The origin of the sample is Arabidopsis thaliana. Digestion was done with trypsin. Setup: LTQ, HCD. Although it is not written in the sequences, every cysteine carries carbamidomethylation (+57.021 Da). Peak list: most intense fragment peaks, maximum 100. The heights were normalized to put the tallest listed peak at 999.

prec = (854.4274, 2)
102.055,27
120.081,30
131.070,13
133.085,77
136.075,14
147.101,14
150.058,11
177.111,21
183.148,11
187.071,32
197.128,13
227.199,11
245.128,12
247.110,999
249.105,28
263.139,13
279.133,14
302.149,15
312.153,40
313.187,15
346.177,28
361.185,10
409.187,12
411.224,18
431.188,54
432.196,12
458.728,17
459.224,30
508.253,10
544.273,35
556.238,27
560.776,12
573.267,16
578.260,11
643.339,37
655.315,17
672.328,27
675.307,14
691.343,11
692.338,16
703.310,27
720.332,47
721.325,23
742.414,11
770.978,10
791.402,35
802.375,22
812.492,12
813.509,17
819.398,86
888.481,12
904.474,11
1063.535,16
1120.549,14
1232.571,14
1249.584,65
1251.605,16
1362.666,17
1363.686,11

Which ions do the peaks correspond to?
y1 +M 150.06, y2 +P 247.11, y3 +V 346.18, b2 +VP 197.13, b3 +D 312.15, b4 +V 411.22, b6 +FN 672.33, b7 +F 819.40, b9 +PF 1063.54, b10 +G 1120.55, b11 +E 1249.58, b12 +I 1362.67, b6-NH3 655.32, b7-NH3 802.38, b11-NH3 1232.57, a7 791.40, int GE 187.07, int FP 245.13, int PFG 302.15, int VFN 361.19, int FNF 409.19, int PFGE 431.19, int PDVF 459.22, int VFNF 508.25, int PFGEI 544.27, int PDVFN 573.27, int PFGEIV 643.34, int PDVFNF 720.33, Imm-E 102.06, Imm-F 120.08

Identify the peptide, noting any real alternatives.
VPDVFNFPFGEIVPM - 99%

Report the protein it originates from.
Dihydroorotase, mitochondrial (PYR4, O04904), residues 351 to 365.

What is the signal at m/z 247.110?
The ion at m/z 247.110 is y2, corresponding to the last 2 residues (PM), charge 1+.

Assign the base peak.
For m/z 247.110, the assignment is y2: the last 2 residues (PM), charge 1+.

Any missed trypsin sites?
No.